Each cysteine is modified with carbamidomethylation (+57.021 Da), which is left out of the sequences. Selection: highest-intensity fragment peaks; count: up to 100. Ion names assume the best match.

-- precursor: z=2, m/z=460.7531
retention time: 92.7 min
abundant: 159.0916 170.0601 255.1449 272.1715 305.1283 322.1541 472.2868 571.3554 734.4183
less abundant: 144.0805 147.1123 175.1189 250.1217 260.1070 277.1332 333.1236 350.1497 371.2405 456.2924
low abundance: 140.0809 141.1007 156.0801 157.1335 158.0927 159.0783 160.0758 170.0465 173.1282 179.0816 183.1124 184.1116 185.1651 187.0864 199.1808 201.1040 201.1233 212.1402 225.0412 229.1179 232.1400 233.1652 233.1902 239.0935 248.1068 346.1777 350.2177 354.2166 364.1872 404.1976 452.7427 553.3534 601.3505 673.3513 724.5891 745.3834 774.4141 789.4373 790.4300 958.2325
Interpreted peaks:
175.1189  y1
272.1715  y2
371.2405  y3
472.2868  y4
571.3554  y5
734.4183  y6
350.1497  b2
158.0927  y1-17
255.1449  y2-17
354.2166  y3-17
322.1541  a2
173.1282  internal-VT-28
183.1124  internal-VT-18
201.1233  internal-VT
346.1777  internal-YVT-18
364.1872  internal-YVT
159.0916  W immonium
Rank 1: WYVTVPR
Conf.: secure
Lower-ranked matches: none
Modifications: none
Bond coverage: 6 of 6
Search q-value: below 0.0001
Stretches of unproven order: none

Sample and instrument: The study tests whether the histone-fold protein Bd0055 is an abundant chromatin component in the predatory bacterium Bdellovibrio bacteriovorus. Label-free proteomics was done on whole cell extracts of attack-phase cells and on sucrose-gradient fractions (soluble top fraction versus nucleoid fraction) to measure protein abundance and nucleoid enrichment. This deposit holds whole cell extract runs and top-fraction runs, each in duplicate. Digestion of the proteins employed trypsin. The spectra were recorded with HCD fragmentation.